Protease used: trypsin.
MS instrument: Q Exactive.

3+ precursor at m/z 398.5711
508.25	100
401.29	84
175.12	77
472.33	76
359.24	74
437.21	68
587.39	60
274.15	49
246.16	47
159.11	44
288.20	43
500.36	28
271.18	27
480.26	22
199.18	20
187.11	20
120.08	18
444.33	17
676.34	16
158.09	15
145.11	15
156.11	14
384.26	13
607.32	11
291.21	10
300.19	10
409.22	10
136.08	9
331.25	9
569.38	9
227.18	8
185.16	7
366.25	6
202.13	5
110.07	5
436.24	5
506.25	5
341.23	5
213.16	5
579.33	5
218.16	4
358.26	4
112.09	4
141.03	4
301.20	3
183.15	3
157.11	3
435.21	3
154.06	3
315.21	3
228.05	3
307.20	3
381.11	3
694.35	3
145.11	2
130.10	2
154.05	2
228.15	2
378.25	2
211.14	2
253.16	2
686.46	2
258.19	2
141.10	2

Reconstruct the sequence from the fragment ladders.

Precursor record: m/z 398.5711 | charge 3+ | neutral mass 1192.691 Da.

Reading the y ions from the C-terminus, with water plus a proton (19.018) as the start:
y1 175.12: +156.10 = R
y2 288.20: +113.08 = L/I
y3 401.29: +113.09 = L/I
y4 500.36: +99.07 = V
y5 587.39: +87.03 = S
y6 686.46: +99.07 = V
Beyond the last y ion, up to the whole peptide (MH+): 507.24 = a stretch of undetermined residues

The b ladder begins at 1.007 (a proton) and is read from the N-terminus:
b1 274.15: +273.14 = E with the terminal +144.10
b2 437.21: +163.06 = Y
b3 508.25: +71.04 = A
b4 607.32: +99.07 = V
b5 694.35: +87.03 = S

The spectrum matches (itraq4)-EYAVSVLLR, whose calculated mass is 1192.694 Da. Caveat: nothing in these steps tells L from I.

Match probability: 99%
Identified fragments: imm R-NH3 (112.09), imm Y (136.08), cleaved tag (145.11), y1-H2O (157.11), y1-NH3 (158.09), internal VS-CO (159.11), y1 (175.12), internal VL-CO (185.16), internal VS (187.11), internal LL-CO (199.18), internal VL (213.16), internal LL (227.18), a1 (246.16), y2-NH3 (271.18), b1 (274.15), y2 (288.20), internal SVL (300.19), y3-NH3 (384.26), y3 (401.29), a2 (409.22), b2 (437.21), a3 (480.26), y4 (500.36), b3 (508.25), y5-H2O (569.38), a4 (579.33), y5 (587.39), b4 (607.32), b5-H2O (676.34), y6 (686.46), b5 (694.35)